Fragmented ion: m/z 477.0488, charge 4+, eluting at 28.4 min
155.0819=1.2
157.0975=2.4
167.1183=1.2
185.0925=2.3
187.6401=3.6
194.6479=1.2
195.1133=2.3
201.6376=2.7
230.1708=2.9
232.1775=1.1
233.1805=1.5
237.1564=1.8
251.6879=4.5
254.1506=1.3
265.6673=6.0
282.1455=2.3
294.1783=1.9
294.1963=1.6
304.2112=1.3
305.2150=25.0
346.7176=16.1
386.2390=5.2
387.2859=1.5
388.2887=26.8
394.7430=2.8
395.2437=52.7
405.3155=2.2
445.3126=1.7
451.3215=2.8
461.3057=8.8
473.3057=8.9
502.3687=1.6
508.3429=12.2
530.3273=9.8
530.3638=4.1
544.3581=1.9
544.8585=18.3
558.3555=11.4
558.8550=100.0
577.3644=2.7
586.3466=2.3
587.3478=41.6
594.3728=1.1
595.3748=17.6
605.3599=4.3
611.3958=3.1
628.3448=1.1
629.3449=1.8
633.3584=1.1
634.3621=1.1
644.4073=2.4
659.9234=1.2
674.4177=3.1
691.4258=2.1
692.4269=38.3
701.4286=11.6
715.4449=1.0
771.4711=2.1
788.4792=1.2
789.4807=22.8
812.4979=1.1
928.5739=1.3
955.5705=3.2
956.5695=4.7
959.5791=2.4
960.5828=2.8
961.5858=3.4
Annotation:
451.3215,y1
508.3429,y2
595.3748,y3
692.4269,y4
346.7176,y4++
789.4807,y5
395.2437,y5++
611.3958,y6++
659.9234,y7++
473.3057,b2
530.3273,b3
587.3478,b4
558.8550,b6++
577.3644,y3-H2O
674.4177,y4-H2O
771.4711,y5-H2O
386.2390,y5-H2O++
445.3126,a2
155.0819,int GP
157.0975,int PS-CO
167.1183,int PP-CO
185.0925,int PS
195.1133,int PP
282.1455,int PPS
502.3687,int PK(+304.21)-CO
530.3638,int PK(+304.21)
644.4073,int GGPK(+304.21)
305.2150,whole tag
Best candidate: (+304.21)-PAGGPK(+304.21)PPSGK(+304.21) (0.99)
Calculated mass: 1904.1665 Da
Precursor mass error: -0.2 ppm
Share of listed intensity explained: 72%
Bond coverage: 9 of 10
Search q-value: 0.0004
Measured neutral mass: 1904.166 Da

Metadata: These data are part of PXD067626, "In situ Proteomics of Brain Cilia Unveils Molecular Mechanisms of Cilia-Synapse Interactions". Organism(s): Mus musculus. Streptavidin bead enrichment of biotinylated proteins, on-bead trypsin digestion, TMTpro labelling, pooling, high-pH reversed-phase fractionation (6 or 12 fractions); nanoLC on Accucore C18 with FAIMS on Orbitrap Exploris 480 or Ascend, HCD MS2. Recorded for this sample: extract: streptavidin-enriched biotinylated proteins; fraction: fraction 10. Digestion: trypsin. These are HCD spectra.